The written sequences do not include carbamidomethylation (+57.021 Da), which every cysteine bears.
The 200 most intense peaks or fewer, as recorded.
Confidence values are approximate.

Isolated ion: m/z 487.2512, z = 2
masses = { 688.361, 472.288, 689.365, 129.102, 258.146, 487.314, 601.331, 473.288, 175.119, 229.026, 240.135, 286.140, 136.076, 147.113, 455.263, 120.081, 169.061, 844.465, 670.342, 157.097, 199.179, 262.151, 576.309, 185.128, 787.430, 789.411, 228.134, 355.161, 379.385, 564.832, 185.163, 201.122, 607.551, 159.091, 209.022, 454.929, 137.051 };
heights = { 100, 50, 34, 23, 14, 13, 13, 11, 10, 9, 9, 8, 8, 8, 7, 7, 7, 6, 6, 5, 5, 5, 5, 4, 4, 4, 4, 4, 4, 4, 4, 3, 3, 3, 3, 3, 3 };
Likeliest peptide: [Acetyl]-SGVSEPLSR, probability 99%
Chemical formula: C40H68N12O16
Explained intensity: 73%
Cleavages seen: 6 of 8
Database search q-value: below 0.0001
Taxon: Homo sapiens
Stretches of unproven order: S1-G2, P6-L7
Interpreted peaks: y1 175.119, y2 262.151, y4 472.288, y5 601.331, y6 688.361, y7 787.430, b3 286.140, y4-NH3 455.263, y4-NH3++ 228.134, b2-H2O 169.061, b4-H2O 355.161, a3 258.146, internal GV-CO 129.102, internal GV 157.097, internal LS 201.122, y4 13C 473.288, y6 13C 689.365

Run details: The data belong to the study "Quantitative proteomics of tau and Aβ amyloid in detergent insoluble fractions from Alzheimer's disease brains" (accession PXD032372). The sample under study is from Homo sapiens. Recorded for this sample: material: frontal cortex; clinical group: Alzheimer's disease. Protease used: trypsin. Instrument and fragmentation method: Orbitrap Eclipse, HCD.